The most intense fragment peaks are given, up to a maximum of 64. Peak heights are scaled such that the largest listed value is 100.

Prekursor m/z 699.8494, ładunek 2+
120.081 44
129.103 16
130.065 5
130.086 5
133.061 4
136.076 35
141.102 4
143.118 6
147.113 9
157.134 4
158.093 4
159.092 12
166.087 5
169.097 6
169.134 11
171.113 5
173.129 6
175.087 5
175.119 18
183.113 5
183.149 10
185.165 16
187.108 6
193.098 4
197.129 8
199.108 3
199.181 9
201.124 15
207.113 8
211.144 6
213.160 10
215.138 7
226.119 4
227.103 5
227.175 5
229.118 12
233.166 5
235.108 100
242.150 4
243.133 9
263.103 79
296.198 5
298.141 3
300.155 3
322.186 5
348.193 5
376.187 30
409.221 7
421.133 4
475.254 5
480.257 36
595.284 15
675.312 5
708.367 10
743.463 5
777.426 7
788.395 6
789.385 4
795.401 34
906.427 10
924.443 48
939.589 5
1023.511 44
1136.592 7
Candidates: {"DFIVESLDASFR": "very strong"}
Molecular formula: C63H95N15O21; Calculated mass: 1397.6827 Da; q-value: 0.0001; Source protein: Translocon-associated protein subunit alpha (Ssr1, Q9CY50); Termini: one end was not made by the enzyme; Order taken from the database: D1-F2
What each peak is:
235.108	a2
263.103	b2
924.443	y8
120.081	imm(F)
1023.511	y9
480.257	y4
795.401	y7
376.187	b3
175.119	y1
185.165	internal IV-CO
595.284	y5
201.124	internal SL
229.118	internal VE
708.367	y6
906.427	y8-H2O
213.160	internal IV
1136.592	y10
409.221	y3
173.129	internal SL-CO
322.186	y2
475.254	b4
183.113	internal SL-H2O
348.193	a3
158.093	y1-NH3
300.155	internal LDA

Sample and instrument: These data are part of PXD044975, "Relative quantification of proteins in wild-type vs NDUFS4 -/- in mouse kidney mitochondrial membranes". Species sampled: Mus musculus. The study examines how loss of complex I subunit NDUFS4, in a mouse model of Leigh syndrome, affects complex I structure, assembly and function. This dataset gives label-free relative quantification of proteins in kidney mitochondrial membranes from wild-type and ndufs4 knockout littermates, with repeated injections of one sample per genotype. Peptides were produced with trypsin as the protease. Instrument: Q Exactive HF (fragmentation by HCD).